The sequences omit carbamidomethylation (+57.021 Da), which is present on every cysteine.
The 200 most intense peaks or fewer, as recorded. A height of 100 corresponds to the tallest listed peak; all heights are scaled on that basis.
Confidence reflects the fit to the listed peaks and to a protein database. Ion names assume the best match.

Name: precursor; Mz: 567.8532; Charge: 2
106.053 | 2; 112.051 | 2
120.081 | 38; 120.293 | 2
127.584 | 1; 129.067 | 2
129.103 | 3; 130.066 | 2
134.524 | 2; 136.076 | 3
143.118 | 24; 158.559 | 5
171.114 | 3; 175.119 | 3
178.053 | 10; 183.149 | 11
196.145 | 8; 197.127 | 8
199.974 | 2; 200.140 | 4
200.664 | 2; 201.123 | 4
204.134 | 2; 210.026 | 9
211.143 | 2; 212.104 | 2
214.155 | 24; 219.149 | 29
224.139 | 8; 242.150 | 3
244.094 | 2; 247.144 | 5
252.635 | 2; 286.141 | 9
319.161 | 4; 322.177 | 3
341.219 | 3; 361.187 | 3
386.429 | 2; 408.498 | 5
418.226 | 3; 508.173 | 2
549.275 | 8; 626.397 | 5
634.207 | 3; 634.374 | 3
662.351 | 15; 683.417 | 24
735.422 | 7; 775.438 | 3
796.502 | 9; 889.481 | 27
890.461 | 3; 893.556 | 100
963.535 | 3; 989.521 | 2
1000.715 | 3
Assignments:
m/z 175.119: y1
m/z 626.397: y6
m/z 683.417: y7
m/z 796.502: y8
m/z 893.556: y9
m/z 242.150: b2
m/z 224.139: b2-H2O
m/z 322.177: b3-NH3
m/z 214.155: a2
Proposed sequence: QLPLGPALLGR
Conf.: confident, 99%
Mods: none
Theoretical neutral mass: 1133.6921 Da
Protein: Flagellum-specific ATP synthase (fliI, P52612)
Position in protein: 109-119
Protein's organism: Escherichia coli
Measured neutral mass: 1133.692 Da
Order taken from the database: Q1-L2, P6-G10

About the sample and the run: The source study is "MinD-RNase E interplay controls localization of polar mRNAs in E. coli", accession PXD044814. Sampled organism(s): Escherichia coli. The sample: strain: chi1488 (minicell-producing); material: minicells (cell poles); extract: anti-GFP pull-down of MS2-GFP-bound RNA, on-bead tryptic digest. The enzyme used for digestion was trypsin. MS instrument: Q Exactive Plus. Processing: isotope clusters collapsed and converted to charge 1; other peaks left as measured.